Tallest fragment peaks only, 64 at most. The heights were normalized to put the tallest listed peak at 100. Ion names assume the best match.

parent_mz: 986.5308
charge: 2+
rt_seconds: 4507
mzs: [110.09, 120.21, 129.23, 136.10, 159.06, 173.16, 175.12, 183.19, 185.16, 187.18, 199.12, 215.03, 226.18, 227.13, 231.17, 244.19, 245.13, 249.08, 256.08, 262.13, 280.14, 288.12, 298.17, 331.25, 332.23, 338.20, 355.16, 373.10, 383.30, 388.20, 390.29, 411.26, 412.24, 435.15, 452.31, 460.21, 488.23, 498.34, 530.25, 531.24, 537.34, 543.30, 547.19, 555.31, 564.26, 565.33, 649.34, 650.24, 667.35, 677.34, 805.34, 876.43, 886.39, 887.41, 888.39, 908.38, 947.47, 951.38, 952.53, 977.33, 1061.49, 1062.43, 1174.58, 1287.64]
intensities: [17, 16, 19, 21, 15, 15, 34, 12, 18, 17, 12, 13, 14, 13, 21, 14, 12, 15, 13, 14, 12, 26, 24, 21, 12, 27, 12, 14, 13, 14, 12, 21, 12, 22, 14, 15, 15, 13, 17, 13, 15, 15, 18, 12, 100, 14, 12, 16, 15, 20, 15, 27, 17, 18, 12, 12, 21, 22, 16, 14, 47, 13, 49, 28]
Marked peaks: 136.10: immonium Y; 173.16: b2+; 175.12: y1+; 256.08: b3-H2O+; 338.20: y2+; 388.20: b4+; 547.19: y4-NH3+; 555.31: b6-NH3+; 564.26: y4+; 565.33: y4+ M+1; 667.35: b7-H2O+; 677.34: y5+; 805.34: y6+; 876.43: y7+; 947.47: y8+; 1061.49: y9+; 1062.43: y9+ M+1; 1174.58: y10+; 1287.64: y11+
First choice: ATTNPSLILNAAQIPEYR
How sure: 0.99
Modifications: none; Elemental formula: C87H142N24O28; Theoretical neutral mass: 1971.0425 Da; Precursor error: +2.3 ppm; Share of listed intensity explained: 42%; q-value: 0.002; Observed mass: 1971.047 Da; Stretches of unproven order: A1-T2, T3-N4, P5-L7, P15-E16

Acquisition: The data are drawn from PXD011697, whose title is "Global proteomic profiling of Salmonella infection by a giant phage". Species of origin: Salmonella phage SPN3US. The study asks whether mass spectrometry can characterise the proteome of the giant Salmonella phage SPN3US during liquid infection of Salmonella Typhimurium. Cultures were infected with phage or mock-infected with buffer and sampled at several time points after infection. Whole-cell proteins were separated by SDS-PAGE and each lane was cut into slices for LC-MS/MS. Sample details: material: cells; medium: M9CA medium with glucose. The protease used was trypsin. The mass spectrometer used for acquisition was Orbitrap Fusion Lumos. The fragment scans are low resolution (about ±0.5 m/z).